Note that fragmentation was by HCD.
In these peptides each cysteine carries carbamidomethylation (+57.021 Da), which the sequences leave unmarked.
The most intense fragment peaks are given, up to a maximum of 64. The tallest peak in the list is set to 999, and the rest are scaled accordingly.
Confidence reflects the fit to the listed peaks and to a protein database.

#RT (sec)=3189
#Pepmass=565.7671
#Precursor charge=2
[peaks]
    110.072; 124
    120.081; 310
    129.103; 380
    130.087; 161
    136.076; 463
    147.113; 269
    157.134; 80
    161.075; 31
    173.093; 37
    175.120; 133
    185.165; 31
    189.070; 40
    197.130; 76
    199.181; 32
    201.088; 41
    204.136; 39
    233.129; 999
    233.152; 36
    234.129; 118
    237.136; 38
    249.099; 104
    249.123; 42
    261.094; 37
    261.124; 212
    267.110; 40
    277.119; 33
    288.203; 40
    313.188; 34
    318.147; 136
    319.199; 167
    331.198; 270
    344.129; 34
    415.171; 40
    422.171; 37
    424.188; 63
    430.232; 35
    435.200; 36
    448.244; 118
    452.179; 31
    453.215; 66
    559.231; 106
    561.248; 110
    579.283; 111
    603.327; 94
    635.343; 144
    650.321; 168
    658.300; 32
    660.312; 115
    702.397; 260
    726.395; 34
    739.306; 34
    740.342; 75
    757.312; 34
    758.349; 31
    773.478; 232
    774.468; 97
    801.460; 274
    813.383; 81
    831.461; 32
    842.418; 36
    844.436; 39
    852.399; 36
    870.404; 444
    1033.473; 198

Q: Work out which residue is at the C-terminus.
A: Residue: lysine (K).

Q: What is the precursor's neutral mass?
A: 1129.520 Da, found by subtracting 1.00728 from the m/z and multiplying the difference by 2.

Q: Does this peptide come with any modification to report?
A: Nope.

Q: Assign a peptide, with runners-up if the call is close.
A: PYGYAMETAK (almost certain)

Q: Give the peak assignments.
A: a2 at 233.13; Y immonium at 136.08; y8 at 870.40; y1-H2O at 129.10; y1 at 147.11; b2 at 261.12; y9 at 1033.47; y6 at 650.32; y3 at 319.20; y1-NH3 at 130.09; b3 at 318.15; y4 at 448.24; y5 at 579.28; y7 at 813.38; int. TA at 173.09; y8-H2O at 852.40; y4-H2O at 430.23

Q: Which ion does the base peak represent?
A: The signal at m/z 233.129 is annotated a2: the first 2 residues (PY), charge 1+, minus CO.

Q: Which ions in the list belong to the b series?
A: b2 and b3.

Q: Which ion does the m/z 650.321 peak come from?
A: Assignment for m/z 650.321: y6, i.e. the last 6 residues (AMETAK), charge 1+.